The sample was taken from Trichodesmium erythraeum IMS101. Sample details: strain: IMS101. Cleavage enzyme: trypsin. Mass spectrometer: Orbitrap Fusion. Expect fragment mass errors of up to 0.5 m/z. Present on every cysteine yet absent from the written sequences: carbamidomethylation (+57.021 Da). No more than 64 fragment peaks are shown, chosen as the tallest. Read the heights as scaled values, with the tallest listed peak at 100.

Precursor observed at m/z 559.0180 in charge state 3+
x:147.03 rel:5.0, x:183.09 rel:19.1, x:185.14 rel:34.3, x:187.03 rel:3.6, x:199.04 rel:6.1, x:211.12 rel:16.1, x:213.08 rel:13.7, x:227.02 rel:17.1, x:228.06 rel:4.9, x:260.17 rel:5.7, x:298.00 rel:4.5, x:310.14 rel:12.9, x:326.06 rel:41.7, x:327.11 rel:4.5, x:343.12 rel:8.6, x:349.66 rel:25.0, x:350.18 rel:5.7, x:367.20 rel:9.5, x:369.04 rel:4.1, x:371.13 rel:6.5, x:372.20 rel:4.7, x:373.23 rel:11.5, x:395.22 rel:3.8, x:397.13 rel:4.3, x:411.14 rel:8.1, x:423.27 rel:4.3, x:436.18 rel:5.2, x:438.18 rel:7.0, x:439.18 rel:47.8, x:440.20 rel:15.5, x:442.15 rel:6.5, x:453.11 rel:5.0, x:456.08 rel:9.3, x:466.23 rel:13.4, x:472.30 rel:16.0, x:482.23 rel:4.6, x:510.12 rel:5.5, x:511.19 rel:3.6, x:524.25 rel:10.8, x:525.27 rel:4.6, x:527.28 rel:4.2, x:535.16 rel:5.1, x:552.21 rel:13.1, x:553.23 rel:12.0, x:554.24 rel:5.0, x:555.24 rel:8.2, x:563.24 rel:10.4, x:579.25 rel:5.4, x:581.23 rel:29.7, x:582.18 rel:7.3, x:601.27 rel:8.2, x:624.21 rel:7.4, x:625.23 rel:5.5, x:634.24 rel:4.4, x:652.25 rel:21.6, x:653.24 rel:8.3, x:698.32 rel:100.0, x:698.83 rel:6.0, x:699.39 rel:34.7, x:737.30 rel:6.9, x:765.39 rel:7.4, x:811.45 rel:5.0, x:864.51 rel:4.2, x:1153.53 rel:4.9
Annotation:
m/z 698.32: y6
m/z 185.14: a2
m/z 349.66: y6++
m/z 652.25: b13++
m/z 472.30: y4
m/z 213.08: b2
m/z 310.14: b3
m/z 373.23: y3
m/z 601.27: y5
m/z 260.17: y2
m/z 579.25: b6
m/z 147.03: y1
m/z 811.45: y7
m/z 1153.53: y11
m/z 423.27: b4
m/z 864.51: b9
m/z 395.22: a4
Candidates, best first:
1) LVPIVGVDAIPEVLIK: almost certain
PTMs: none
Theoretical neutral mass: 1674.0331 Da
Precursor mass error: -0.6 ppm
Bond coverage: 12 of 15
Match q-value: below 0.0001
Protein: D-galactose/methyl-galactoside binding periplasmic protein MglB (Tery_0801, Q117V6)
Protein positions: 259-274
Residues the ladder does not order: L1-V2, V7-A9